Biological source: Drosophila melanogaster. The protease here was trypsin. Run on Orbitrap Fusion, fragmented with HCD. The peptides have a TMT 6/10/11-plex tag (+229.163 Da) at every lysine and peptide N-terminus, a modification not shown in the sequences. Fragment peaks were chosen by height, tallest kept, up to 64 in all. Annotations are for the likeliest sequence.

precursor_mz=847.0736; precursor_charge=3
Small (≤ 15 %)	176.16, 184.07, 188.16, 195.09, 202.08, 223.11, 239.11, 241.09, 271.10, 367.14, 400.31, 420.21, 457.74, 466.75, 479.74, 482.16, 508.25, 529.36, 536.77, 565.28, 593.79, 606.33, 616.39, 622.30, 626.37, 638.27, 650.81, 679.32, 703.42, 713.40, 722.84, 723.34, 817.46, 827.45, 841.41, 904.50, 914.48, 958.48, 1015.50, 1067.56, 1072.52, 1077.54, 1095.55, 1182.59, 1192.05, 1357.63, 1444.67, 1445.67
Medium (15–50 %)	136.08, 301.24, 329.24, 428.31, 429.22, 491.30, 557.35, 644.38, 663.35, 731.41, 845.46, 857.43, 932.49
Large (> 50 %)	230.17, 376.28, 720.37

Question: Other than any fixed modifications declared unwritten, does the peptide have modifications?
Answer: No.

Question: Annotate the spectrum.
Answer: [(376.28, "y1 +K"), (491.30, "y2 +D"), (606.33, "y3 +D"), (663.35, "y4 +G"), (720.37, "y5 +G"), (857.43, "y6 +H"), (429.22, "y6^2"), (958.48, "y7 +T"), (479.74, "y7^2"), (1015.50, "y8 +G"), (508.25, "y8^2"), (1072.52, "y9 +G"), (536.77, "y9^2"), (565.28, "y10^2 +G"), (593.79, "y11^2 +G"), (622.30, "y12^2 +G"), (650.81, "y13^2 +G"), (1357.63, "y14 +G"), (679.32, "y14^2"), (1444.67, "y15 +S"), (722.84, "y15^2"), (329.24, "b1 +V"), (428.31, "b2 +V"), (557.35, "b3 +E"), (644.38, "b4 +S"), (731.41, "b5 +S"), (845.46, "b6 +N"), (932.49, "b7 +S"), (1095.55, "b8 +Y"), (1182.59, "b9 +S"), (420.21, "y6-H2O^2"), (626.37, "b4-H2O"), (713.40, "b5-H2O"), (827.45, "b6-H2O"), (914.48, "b7-H2O"), (1077.54, "b8-H2O"), (301.24, "a1"), (400.31, "a2"), (529.36, "a3"), (616.39, "a4"), (703.42, "a5"), (817.46, "a6"), (904.50, "a7"), (1067.56, "a8"), (841.41, "p-NH3^3"), (184.07, "int(SN-H2O)"), (195.09, "int(HG)"), (202.08, "int(SN)"), (239.11, "int(TH)"), (367.14, "int(HGGD)"), (136.08, "Y immonium"), (230.17, "whole tag"), (723.34, "y15^2 isotope"), (1445.67, "y15 isotope")]

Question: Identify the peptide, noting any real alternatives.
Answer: VVESSNSYSGGGGGGGTHGGDDK
ID confidence: high

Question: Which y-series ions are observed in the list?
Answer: y1, y2, y3, y4, y5, y6, y7, y8, y9, y10, y11, y12, y13, y14 and y15.

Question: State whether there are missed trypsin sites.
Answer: No, none.

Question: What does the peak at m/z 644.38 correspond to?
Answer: Peak at m/z 644.38, assigned b4: the first 4 residues (VVES), charge 1+.